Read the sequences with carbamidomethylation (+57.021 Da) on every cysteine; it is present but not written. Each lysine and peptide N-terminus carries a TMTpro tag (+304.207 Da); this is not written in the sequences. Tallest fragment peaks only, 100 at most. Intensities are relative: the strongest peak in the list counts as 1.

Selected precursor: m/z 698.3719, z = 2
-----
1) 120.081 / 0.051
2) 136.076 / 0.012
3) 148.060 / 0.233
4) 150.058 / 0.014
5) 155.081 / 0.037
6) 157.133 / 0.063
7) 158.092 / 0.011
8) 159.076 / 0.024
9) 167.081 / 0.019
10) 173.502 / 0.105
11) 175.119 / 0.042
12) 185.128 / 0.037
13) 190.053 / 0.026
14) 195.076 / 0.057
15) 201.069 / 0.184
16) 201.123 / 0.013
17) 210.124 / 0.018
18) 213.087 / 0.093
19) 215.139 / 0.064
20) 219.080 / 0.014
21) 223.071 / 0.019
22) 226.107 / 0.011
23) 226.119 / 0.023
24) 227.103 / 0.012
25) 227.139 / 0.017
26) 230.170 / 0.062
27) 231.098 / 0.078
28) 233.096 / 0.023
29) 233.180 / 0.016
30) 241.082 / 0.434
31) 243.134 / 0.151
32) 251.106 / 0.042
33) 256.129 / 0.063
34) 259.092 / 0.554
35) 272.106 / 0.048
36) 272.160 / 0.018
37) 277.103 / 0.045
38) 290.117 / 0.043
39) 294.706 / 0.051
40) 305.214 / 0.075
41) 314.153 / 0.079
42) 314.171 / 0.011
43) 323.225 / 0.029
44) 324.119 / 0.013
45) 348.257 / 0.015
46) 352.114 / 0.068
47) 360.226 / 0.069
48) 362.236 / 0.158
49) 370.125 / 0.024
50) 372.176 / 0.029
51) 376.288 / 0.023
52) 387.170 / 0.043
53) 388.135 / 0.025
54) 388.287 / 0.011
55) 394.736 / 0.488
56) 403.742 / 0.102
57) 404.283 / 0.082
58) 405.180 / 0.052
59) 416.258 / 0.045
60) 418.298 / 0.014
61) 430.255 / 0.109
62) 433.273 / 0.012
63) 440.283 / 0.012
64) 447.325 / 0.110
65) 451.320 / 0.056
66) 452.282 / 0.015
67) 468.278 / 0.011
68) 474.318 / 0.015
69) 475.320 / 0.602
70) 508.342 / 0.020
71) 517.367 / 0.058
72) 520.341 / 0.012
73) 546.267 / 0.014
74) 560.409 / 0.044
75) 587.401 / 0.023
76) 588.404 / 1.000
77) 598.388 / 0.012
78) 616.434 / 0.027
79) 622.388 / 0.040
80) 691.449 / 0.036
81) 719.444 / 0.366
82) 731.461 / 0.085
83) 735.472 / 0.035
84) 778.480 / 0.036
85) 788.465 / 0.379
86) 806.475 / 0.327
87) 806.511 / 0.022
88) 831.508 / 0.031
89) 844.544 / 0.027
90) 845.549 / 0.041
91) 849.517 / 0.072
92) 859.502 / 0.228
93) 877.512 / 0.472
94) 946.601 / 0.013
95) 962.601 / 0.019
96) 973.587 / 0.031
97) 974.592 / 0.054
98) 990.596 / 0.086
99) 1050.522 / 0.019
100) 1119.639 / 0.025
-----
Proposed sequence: GILMSALEEE
Estimated confidence: very strong, 99%
Next best: -
Modifications: only the fixed ones; Molecular formula: C54[13C]7H103N11[15N]2O21S; Precursor mass error: +0.3 ppm; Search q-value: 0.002; Protein match: Phosphatidate cytidylyltransferase 2 (Cds2, Q91XU8); Location: 434-443; Protein's organism: Rattus norvegicus; Precursor neutral mass: 1394.729 Da; Order not shown by the fragments: none
Peaks accounted for: 148.060: y1, 157.133: internal AL-CO, 159.076: internal SA, 185.128: internal AL, 201.069: internal MS-H2O, 215.139: internal LE-CO, 219.080: internal MS, 243.134: internal LE, 259.092: y2-H2O, 272.106: internal MSA-H2O, 272.160: internal SAL, 277.103: y2, 290.117: internal MSA, 305.214: whole tag, 314.171: internal ALE, 362.236: b1, 372.176: internal LEE, 388.135: y3-H2O, 447.325: a2, 475.320: b2, 560.409: a3, 588.404: b3, 691.449: a4, 719.444: b4, 778.480: a5, 788.465: b5-H2O, 806.475: b5, 849.517: a6, 859.502: b6-H2O, 877.512: b6, 962.601: a7, 990.596: b7, 1119.639: b8

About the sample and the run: Sample species: Rattus norvegicus. Recorded for this sample: material: whole brain. Digestion: trypsin. Which instrument and fragmentation? Orbitrap Fusion and HCD.